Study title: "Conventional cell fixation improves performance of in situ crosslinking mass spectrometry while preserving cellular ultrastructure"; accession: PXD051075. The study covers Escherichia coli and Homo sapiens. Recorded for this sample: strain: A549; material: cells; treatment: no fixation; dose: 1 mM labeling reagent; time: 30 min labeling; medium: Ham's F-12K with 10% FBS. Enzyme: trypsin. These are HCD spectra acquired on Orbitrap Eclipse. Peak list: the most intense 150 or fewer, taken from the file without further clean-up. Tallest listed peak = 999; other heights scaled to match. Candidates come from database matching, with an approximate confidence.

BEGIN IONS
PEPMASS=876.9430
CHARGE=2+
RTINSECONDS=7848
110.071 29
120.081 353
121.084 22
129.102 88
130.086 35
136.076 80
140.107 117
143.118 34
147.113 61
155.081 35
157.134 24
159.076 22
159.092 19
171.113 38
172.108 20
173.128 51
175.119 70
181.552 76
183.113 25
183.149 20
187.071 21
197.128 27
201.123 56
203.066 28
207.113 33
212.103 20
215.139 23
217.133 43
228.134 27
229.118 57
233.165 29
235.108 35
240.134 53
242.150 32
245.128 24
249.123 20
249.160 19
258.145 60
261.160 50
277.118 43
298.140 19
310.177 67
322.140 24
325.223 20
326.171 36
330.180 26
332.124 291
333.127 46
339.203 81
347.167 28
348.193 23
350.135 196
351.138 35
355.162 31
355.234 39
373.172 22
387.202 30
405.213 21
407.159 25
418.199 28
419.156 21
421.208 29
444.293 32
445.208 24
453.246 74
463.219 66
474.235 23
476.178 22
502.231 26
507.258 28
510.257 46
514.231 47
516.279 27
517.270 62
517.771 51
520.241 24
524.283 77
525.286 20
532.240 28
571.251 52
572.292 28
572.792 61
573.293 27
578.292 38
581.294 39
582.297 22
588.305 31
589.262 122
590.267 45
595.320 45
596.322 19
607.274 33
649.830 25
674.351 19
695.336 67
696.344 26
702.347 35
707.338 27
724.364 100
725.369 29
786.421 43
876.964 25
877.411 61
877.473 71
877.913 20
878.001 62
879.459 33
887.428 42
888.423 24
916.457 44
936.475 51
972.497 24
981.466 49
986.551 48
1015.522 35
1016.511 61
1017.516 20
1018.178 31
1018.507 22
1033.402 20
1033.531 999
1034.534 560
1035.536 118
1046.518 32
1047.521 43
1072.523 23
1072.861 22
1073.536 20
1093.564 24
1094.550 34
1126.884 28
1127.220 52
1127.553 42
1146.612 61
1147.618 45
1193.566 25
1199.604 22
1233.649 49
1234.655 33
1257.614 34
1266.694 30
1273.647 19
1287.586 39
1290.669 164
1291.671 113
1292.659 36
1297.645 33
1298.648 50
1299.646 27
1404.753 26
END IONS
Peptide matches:
1. DSFLGSIPGK(prop)NAAEYK | 0.90
Modifications: propionylation on K10
Monoisotopic mass: 1751.8730 Da
Intensity explained: 67%
Bonds covered: 13 of 15
Protein match: Isoleucine--tRNA ligase, mitochondrial (IARS2, Q9NSE4)
Protein positions: 887-902
Species: Homo sapiens
Order not shown by the fragments: D1-S2, A13-E14
Peak labels: y1 +K at 147.113, y2 +Y at 310.177, y4 +AE at 510.257, y5 +A at 581.294, y6 +N at 695.336, y7 +K(prop) at 879.459, y8 +G at 936.475, y9 +P at 1033.531, y9++ at 517.270, y10 +I at 1146.612, y11 +S at 1233.649, y12 +G at 1290.669, b2 +DS at 203.066, b3 +F at 350.135, b4 +L at 463.219, b5 +G at 520.241, b6 +S at 607.274, y1-H2O at 129.102, y1-NH3 at 130.086, y3-H2O at 421.208, y9-H2O at 1015.522, y9-NH3 at 1016.511, y12-NH3 at 1273.647, b3-H2O at 332.124, b4-H2O at 445.208, b5-H2O at 502.231, b6-H2O at 589.262, b7-H2O at 702.347, b11-NH3++ at 578.292, b13-NH3 at 1297.645, a3 at 322.140, internal LG-CO at 143.118, internal PG at 155.081, internal LG at 171.113, internal SI-CO at 173.128, internal SI-H2O at 183.113, internal SI at 201.123, internal SF-CO at 207.113, internal FL-CO at 233.165, internal SF at 235.108, internal LGS-H2O at 240.134, internal GK(prop) at 242.150, internal LGS at 258.145, internal FL at 261.160, internal SFL-H2O at 330.180, internal PGK(prop) at 339.203, internal SFL at 348.193, internal SFLG at 405.213, internal PGK(prop)N at 453.246, internal PGK(prop)NA at 524.283, internal PGK(prop)NAA at 595.320, F immonium at 120.081, Y immonium at 136.076, F immonium isotope at 121.084, b3-H2O isotope at 333.127, b3 isotope at 351.138, y9++ isotope at 517.771, internal PGK(prop)NA isotope at 525.286, y5 isotope at 582.297, b6-H2O isotope at 590.267, internal PGK(prop)NAA isotope at 596.322, y6 isotope at 696.344, y9-NH3 isotope at 1017.516, y9 isotope at 1034.534, y9 2nd isotope at 1035.536, y10 isotope at 1147.618, y11 isotope at 1234.655, y12 isotope at 1291.671, b13-NH3 isotope at 1298.648, b13-NH3 2nd isotope at 1299.646